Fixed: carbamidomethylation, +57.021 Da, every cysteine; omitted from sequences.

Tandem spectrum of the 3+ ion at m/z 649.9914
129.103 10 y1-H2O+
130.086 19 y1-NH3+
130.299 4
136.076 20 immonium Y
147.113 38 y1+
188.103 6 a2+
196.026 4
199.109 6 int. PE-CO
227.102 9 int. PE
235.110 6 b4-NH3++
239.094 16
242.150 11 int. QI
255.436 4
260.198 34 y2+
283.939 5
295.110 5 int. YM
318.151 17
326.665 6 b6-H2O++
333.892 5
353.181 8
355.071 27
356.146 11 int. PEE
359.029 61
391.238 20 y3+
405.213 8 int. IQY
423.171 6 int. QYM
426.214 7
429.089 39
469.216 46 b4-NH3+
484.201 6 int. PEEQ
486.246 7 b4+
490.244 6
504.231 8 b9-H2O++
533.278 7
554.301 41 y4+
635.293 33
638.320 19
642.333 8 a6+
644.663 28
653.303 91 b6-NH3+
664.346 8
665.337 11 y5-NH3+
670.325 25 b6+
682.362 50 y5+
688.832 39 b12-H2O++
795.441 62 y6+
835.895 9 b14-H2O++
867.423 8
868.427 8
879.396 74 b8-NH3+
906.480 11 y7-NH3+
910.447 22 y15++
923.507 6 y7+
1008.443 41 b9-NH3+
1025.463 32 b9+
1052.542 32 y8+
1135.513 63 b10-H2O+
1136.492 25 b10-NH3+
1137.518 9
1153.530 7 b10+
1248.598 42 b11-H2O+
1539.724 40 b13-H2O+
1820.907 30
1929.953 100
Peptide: QSNRPSPEEQIQYMIK
P(correct): 99%
Alternative assignments: none in contention
Modified residues: none
Theoretical neutral mass: 1946.9520 Da
Mass error: +0.2 ppm
Share of listed intensity explained: 69%
Cleavages seen: 11 of 15
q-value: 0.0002
From protein: ATP-binding cassette sub-family D member 3 (LOC113502384, A0A7E5WH80)
Position in protein: 43-58
Organism: Trichoplusia ni
Precursor neutral mass: 1946.952 Da

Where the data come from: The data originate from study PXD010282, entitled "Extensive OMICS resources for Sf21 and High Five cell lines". Species in the dataset: Spodoptera frugiperda and Trichoplusia ni. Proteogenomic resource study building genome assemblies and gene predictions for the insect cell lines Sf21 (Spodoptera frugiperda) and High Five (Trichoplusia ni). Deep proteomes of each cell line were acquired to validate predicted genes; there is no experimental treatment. Recorded for this sample: strain: High Five; material: cells; extract: tryptic peptides, high pH reversed-phase prefractionated; method: MaxQuant Andromeda peak list, HCD FTMS. Protease for the digest: trypsin. Fragment m/z values are singly charged equivalents where a charge could be assigned, and as recorded otherwise.